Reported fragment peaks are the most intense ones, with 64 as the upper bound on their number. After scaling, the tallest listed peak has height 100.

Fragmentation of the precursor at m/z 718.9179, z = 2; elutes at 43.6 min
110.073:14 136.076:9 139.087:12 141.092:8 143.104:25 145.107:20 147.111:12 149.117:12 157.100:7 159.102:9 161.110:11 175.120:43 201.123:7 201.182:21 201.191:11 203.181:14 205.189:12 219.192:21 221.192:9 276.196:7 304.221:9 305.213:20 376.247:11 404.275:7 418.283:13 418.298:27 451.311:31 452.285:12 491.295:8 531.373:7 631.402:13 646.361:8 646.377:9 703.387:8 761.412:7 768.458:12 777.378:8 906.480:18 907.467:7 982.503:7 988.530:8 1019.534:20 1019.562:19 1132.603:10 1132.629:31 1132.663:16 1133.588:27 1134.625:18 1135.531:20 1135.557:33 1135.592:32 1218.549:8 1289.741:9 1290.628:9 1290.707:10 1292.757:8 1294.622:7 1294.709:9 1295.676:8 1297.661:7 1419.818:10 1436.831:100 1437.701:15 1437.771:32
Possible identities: {"[+304.2054]-ILGEELGFVR": 0.90}
Formula: C59[13C]7H109N16[15N]O18 | Theoretical neutral mass: 1435.8342 Da | Backbone bonds with an ion: 3 of 9 | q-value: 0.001 | Protein: Vitellogenin domain-containing protein (APOB, A0ABI7X5H2) | Measured neutral mass: 1435.821 Da | Order taken from the database: G3-V9
Labelled peaks: 175.120 y1; 418.298 b1; 305.213 whole tag; 1019.562 y9; 906.480 y8; 703.387 y6-NH3; 531.373 b2

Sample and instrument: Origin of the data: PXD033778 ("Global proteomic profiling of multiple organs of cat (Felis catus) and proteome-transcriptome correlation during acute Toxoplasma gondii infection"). organism=Felis catus. Sample details: time: 7 days post-infection. Cleavage enzyme: trypsin. The data come from TripleTOF 5600.